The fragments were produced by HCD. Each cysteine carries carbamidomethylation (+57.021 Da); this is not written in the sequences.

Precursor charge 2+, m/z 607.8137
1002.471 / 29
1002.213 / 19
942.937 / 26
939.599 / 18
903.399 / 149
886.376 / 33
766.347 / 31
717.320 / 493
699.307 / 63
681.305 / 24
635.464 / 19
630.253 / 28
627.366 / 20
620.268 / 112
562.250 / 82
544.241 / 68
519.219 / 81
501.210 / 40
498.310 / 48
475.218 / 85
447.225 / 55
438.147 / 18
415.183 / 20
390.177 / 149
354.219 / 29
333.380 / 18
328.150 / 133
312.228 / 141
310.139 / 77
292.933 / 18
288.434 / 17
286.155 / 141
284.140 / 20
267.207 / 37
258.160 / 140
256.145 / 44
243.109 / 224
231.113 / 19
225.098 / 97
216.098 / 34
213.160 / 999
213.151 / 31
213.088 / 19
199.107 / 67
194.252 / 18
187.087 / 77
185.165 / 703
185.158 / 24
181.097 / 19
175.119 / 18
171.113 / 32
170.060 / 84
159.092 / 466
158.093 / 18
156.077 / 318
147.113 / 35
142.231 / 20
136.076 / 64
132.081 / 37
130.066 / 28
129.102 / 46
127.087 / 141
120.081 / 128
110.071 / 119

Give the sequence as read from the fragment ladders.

A precursor at m/z 607.8137 with charge 2+ means a neutral mass of 1213.613 Da.

We read the y series from the C-terminus, starting from water plus a proton (19.018):
y1 156.077: +137.059 = H
y2 243.109: +87.032 = S
y3 390.177: +147.068 = F
y4 519.219: +129.042 = E
y5 620.268: +101.049 = T
y6 717.320: +97.052 = P
y7 903.399: +186.079 = W
y8 1002.471: +99.072 = V
Remaining mass between the last y ion and MH+: 212.15 = a gap that fits L/I + V (order open)

b series read N-terminus first; origin at a proton (1.007):
b2 213.160: +212.153 = a gap that fits L/I + V (order open)
b3 312.228: +99.068 = V
b4 498.310: +186.082 = W

The steps fix (212.153 Da)VWPTEFSH, where a mass stands for residues that they leave open.

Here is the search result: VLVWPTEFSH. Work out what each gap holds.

212.153: VL, 212.152 by calculation
Whole peptide: calculated 1213.613 Da, measured 1213.613.

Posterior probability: 99%
Peak assignments: imm. H 110.071; imm. F 120.081; y1 156.077; imm. W 159.092; int PT-CO 171.113; int PT-H2O 181.097; a2 185.165; int PT 199.107; b2 213.160; y2-H2O 225.098; y2 243.109; int WP-CO 256.145; int VW-CO 258.160; int WP 284.140; int VW 286.155; int PTE-H2O 310.139; b3 312.228; int PTE 328.150; y3 390.177; int PTEF 475.218; b4 498.310; y4-H2O 501.210; y4 519.219; int PTEFS 562.250; y5 620.268; y6-H2O 699.307; y6 717.320; y7 903.399; y8 1002.471